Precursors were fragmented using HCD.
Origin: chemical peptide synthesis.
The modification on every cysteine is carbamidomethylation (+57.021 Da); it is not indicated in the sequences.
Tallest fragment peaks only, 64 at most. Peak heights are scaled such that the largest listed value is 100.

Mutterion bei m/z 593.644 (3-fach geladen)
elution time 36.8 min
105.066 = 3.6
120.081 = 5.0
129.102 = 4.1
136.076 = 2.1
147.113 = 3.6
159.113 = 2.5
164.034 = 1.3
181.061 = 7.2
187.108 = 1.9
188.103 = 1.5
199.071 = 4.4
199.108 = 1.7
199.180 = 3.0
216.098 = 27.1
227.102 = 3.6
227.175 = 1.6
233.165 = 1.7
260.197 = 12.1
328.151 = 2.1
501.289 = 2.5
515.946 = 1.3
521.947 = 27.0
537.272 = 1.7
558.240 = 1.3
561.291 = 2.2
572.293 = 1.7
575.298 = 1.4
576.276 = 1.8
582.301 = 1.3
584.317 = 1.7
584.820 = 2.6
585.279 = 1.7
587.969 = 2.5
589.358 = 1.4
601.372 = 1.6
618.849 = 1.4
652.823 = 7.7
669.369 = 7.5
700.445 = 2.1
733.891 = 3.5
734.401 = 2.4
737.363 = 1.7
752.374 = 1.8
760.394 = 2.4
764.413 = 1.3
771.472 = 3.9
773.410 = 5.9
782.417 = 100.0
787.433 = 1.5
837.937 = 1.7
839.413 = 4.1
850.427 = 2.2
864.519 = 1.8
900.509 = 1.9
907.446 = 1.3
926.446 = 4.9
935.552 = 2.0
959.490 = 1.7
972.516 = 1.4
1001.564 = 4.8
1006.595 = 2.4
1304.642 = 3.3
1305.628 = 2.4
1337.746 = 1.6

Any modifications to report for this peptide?
The answer is no.

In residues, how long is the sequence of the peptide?
Its length is 16 residues.

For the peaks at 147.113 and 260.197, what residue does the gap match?
A gap of 113.084 fits leucine or isoleucine (L/I), residue mass 113.084.

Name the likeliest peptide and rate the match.
SQPETTEAAFKLTDLK
Probability: 99%

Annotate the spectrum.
{"y1": 147.113, "y2": 260.197, "y5": 589.358, "y7": 864.519, "y8": 935.552, "y9": 1006.595, "y11^2": 618.849, "y12^2": 669.369, "y13^2": 733.891, "y14^2": 782.417, "y14^3": 521.947, "b2": 216.098, "y1-H2O": 129.102, "y14-H2O^2": 773.410, "y15-NH3^2": 837.937, "b2-NH3": 199.071, "a2": 188.103, "precursor-NH3^3": 587.969, "internal PE-CO": 199.108, "internal PE": 227.102, "internal PET": 328.151, "internal PETTE": 558.240, "immonium F": 120.081}